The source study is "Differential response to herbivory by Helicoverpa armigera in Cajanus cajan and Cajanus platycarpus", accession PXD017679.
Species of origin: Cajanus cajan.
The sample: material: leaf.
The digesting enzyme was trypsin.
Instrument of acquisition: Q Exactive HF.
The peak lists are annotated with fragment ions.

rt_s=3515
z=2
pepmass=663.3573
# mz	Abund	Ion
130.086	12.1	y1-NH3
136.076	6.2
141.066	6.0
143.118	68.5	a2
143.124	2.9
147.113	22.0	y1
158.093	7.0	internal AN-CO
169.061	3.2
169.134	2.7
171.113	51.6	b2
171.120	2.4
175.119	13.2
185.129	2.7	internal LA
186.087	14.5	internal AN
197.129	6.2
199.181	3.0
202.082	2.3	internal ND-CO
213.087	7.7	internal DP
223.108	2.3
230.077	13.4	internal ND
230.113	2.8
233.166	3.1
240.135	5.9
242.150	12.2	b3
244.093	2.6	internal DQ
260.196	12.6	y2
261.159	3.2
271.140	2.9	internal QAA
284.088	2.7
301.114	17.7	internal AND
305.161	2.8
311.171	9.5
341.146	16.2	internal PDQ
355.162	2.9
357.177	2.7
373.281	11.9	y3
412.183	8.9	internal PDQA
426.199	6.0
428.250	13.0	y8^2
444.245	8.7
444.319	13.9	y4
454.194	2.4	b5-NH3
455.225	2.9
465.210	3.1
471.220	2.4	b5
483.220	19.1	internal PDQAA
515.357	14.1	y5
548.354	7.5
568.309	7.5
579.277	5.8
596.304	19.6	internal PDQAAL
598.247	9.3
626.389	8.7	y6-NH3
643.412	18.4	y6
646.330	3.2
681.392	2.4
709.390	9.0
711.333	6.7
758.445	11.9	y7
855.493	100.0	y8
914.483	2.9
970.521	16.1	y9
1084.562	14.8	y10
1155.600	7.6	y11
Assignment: GLANDPDQAALLK (confidence 99%)
Mods: none | Molecular formula: C57H96N16O20 | Precursor error: +1.0 ppm | Matched intensity: 78% | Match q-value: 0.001 | Neutral mass: 1324.700 Da | Termini: one end was not made by the enzyme | Residues whose order the peaks leave open: G1-L2